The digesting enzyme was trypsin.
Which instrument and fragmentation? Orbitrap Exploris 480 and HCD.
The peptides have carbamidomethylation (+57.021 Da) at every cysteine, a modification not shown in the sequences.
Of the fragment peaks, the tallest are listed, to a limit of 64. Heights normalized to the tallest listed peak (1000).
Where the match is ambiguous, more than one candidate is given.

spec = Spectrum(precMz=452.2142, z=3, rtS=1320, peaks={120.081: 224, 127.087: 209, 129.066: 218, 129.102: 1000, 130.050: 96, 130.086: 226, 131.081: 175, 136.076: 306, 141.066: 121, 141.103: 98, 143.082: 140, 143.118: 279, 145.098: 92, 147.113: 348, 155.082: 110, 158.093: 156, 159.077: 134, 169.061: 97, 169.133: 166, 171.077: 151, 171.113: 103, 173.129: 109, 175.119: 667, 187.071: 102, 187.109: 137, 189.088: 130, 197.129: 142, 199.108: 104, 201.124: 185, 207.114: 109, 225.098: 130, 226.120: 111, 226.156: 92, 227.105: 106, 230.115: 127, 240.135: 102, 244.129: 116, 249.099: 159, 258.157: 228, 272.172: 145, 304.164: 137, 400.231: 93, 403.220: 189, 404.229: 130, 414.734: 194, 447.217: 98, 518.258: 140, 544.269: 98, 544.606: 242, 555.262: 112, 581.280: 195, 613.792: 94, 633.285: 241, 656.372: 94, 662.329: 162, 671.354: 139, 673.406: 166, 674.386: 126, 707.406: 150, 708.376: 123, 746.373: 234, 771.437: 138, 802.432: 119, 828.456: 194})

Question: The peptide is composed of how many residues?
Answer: A total of 12 residues.

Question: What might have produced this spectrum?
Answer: GATQNHLDDVER
Probability correct: 90%

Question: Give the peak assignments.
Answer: 175.119 [y1] | 304.164 [y2] | 518.258 [y4] | 633.285 [y5] | 746.373 [y6] | 613.792 [y10++] | 129.066 [b2] | 230.115 [b3] | 158.093 [y1-NH3]

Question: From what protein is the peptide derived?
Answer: T-complex protein 1 subunit theta (CCT8, A0ABP0BWP0, Sporothrix eucalyptigena), residues 380 to 391; it is shared, with other genes numbering 1.

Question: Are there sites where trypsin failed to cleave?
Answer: None.

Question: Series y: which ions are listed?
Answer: y1, y2, y4, y5, y6 and y10.